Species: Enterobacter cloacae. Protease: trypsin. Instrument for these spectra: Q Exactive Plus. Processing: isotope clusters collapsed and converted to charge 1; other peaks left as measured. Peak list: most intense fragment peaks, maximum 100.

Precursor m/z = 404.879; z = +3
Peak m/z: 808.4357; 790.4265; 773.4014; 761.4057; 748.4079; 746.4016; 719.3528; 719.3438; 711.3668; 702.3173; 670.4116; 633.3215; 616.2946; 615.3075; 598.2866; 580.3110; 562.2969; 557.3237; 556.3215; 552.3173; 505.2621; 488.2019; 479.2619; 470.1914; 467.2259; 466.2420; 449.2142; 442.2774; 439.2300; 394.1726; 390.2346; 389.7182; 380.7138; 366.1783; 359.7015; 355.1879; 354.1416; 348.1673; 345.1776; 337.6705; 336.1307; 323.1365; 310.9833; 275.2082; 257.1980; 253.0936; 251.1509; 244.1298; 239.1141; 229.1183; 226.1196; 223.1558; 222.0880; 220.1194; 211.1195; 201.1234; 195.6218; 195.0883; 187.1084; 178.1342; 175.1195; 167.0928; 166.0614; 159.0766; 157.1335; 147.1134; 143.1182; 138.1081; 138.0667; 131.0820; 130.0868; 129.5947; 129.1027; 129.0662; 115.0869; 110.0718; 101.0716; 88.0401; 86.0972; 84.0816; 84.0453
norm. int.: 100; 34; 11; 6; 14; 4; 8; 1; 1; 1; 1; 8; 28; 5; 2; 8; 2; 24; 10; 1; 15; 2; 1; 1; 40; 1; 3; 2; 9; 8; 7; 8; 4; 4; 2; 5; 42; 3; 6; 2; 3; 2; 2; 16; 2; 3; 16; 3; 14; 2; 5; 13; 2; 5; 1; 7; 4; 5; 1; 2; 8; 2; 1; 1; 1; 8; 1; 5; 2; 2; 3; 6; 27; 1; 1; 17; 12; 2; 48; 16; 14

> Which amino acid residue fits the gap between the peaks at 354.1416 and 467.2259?
Measured gap 113.0843 versus residue mass 113.0841: a match to leucine or isoleucine (L/I).

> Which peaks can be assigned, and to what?
- y(1) +K, 147.1134
- y(2) +K, 275.2082
- y(2)^2, 138.1081
- y(3) +D, 390.2346
- y(3)^2, 195.6218
- y(4) +D, 505.2621
- y(5) +Q, 633.3215
- y(6) +L, 746.4016
- b(2) +TH, 239.1141
- b(3) +D, 354.1416
- b(4) +I, 467.2259
- b(5) +L, 580.3110
- y(1)-18, 129.1027
- y(1)-17, 130.0868
- y(2)-18, 257.1980
- y(2)-17^2, 129.5947
- y(3)-17^2, 187.1084
- y(4)-18^2, 244.1298
- y(5)-18, 615.3075
- y(5)-17, 616.2946
- b(3)-18, 336.1307
- b(4)-18, 449.2142
- b(5)-18, 562.2969
- a(2), 211.1195
- a(4), 439.2300
- a(5), 552.3173
- internal DI-28, 201.1234
- internal DI, 229.1183
- internal HD, 253.0936
- internal HDI, 366.1783
- internal HDIL, 479.2619
- imm. Q-17, 84.0453
- imm. K-17, 84.0816
- imm. L/I, 86.0972
- imm. D, 88.0401
- imm. Q, 101.0716
- imm. H, 110.0718

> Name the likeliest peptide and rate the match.
THDILQDDKK 99%

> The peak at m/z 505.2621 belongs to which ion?
You are looking at y(4) at m/z 505.2621, which corresponds to the last 4 residues (DDKK), charge 1+.

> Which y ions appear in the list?
y1, y2, y3, y4, y5 and y6.